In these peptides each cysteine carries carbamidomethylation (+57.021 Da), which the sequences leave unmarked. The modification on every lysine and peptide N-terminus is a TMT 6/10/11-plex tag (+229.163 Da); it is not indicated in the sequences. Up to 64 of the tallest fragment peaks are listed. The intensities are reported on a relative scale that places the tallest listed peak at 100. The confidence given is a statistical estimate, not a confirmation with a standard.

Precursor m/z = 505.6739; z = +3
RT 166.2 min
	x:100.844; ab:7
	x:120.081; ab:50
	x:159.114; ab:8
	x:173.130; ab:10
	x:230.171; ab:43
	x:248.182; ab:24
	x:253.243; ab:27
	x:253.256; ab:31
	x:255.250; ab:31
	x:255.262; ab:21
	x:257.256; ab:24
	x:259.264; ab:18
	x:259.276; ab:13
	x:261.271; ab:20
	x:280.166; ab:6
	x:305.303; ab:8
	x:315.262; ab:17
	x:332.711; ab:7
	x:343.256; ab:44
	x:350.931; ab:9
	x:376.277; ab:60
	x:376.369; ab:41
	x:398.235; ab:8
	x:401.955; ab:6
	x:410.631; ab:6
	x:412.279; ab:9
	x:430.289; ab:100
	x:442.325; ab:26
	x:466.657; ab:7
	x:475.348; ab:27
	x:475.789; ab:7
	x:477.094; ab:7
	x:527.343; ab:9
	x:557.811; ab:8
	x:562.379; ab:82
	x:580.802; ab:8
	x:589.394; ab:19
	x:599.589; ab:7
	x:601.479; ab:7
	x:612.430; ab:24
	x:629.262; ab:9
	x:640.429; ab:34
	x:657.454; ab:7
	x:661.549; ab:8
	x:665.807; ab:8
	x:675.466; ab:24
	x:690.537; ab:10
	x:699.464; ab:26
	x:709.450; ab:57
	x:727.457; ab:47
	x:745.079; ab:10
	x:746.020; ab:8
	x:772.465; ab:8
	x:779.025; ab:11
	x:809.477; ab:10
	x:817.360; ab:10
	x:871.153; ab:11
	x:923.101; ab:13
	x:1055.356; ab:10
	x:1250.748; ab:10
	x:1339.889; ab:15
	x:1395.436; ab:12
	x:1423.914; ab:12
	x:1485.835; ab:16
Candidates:
#1 LSPLSILSVK - 99%
Modifications: only the fixed ones
Chemical formula: C65[13C]8H129N13[15N]2O18
Share of listed intensity explained: 48%
Cleavages seen: 9 of 9
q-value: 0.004
From protein: Obscurin-RhoGEF (MGAL_10B050380, A0A8B6D3Z8)
Location: 2229-2238
Organism: Mytilus galloprovincialis
Precursor neutral mass: 1514.000 Da
Order not fixed by the main ion series: none
Interpreted peaks: 230.171 = whole tag, 315.262 = a1, 343.256 = b1, 376.277 = y1, 412.279 = b2-H2O, 430.289 = b2, 475.348 = y2, 527.343 = b3, 562.379 = y3, 612.430 = a4, 640.429 = b4, 657.454 = y4-H2O, 675.466 = y4, 699.464 = a5, 709.450 = b5-H2O, 727.457 = b5

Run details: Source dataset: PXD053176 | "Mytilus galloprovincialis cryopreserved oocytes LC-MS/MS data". Taxonomy: Mytilus galloprovincialis. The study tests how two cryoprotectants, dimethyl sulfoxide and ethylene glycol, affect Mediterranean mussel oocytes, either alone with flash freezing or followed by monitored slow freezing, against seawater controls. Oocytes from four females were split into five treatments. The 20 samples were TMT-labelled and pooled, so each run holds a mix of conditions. Conditions of this sample: material: oocytes; multiplexed conditions: seawater control, DMSO 1.5 M, ethylene glycol 1.5 M, each cryoprotectant with flash freezing or monitored slow freezing; fraction: 8. Digestion protease: trypsin. Instrument used: LTQ Orbitrap Elite.